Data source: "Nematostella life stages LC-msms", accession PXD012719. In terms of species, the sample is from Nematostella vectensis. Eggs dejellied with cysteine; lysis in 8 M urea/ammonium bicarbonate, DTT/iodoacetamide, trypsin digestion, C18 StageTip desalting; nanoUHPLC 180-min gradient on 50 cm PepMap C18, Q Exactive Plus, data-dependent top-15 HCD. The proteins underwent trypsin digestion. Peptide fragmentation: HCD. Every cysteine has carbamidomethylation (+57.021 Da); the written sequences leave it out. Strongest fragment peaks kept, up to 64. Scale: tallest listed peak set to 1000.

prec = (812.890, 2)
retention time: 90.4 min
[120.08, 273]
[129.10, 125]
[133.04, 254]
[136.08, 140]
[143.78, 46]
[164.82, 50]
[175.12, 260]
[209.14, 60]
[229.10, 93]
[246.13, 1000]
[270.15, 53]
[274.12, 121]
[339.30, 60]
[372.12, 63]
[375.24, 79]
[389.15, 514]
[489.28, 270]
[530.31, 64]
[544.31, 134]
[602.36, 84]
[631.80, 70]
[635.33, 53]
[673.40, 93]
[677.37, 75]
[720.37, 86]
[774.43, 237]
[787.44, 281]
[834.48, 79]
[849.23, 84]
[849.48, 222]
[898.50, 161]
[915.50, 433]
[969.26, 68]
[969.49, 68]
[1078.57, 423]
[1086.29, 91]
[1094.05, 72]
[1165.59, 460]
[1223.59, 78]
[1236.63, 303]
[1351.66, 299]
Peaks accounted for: 246.13 = a2, 389.15 = b3, 1165.59 = y10, 915.50 = y8, 1078.57 = y9, 1236.63 = y11, 1351.66 = y12, 787.44 = y7, 489.28 = y4, 175.12 = y1, 133.04 = a1, 136.08 = Imm-Y, 274.12 = b2, 673.40 = y6, 602.36 = y5, 375.24 = y3
Best candidate: CLDASYQNAINSLR [99%]
PTMs: only the fixed ones
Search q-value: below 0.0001
Protein match: Serine protease K12H4.7 (NEMVEDRAFT_v1g204006, A7RYG7)
Location: 302-315
Order taken from the database: C1-L2, S12-L13